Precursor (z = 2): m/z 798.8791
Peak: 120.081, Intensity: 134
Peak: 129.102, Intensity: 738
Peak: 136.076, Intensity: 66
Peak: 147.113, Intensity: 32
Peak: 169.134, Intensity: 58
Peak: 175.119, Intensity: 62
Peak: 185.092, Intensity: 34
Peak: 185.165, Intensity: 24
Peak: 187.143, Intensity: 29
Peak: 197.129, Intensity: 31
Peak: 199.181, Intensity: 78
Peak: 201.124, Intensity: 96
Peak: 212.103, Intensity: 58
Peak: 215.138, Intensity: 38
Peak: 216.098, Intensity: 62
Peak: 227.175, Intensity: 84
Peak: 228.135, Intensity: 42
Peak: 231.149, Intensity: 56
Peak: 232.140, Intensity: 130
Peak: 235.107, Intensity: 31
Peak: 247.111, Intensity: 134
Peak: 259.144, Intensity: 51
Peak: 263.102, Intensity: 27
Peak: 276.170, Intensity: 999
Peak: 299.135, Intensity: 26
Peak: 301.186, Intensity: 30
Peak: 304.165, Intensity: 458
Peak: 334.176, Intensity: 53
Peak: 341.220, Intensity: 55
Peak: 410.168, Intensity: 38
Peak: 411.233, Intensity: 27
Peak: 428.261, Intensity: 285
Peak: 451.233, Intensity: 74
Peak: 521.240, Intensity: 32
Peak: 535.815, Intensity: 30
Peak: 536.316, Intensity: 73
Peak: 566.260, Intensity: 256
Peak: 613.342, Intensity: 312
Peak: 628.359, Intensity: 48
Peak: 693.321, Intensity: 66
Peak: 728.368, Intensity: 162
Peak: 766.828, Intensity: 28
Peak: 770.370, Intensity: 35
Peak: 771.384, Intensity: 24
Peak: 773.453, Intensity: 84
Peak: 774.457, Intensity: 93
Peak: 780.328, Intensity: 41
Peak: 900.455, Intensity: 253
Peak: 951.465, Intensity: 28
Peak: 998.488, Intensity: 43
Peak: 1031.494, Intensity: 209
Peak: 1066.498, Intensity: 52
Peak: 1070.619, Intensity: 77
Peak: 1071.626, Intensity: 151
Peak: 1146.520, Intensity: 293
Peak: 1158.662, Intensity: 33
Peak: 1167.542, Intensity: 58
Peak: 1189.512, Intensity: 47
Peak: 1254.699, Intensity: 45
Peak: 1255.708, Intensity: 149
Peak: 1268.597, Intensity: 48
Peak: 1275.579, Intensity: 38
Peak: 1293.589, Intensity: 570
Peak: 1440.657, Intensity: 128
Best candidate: (+57.02)-VFFDMTADGQPVGR
Reliability: medium, 80%
Measured neutral mass: 1595.744 Da
Peak labels: 120.081 is immonium F, 129.102 is a1, 169.134 is internal-PV-CO, 175.119 is y1, 197.129 is internal-PV, 232.140 is y2, 235.107 is internal-FD-CO, 263.102 is internal-FD, 276.170 is a2, 304.165 is b2, 410.168 is internal-FFD, 411.233 is y4-NH3, 428.261 is y4, 451.233 is b3, 566.260 is b4, 613.342 is y6, 728.368 is y7, 900.455 is y9, 1031.494 is y10, 1146.520 is y11, 1275.579 is y12-H2O, 1293.589 is y12, 1440.657 is y13

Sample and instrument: The analysed material came from Psylliodes chrysocephalus. Sample details: material: whole body, adult females (pool of 4). Protease for the digest: trypsin. The mass spectrometer used was Q Exactive, with HCD as the fragmentation method.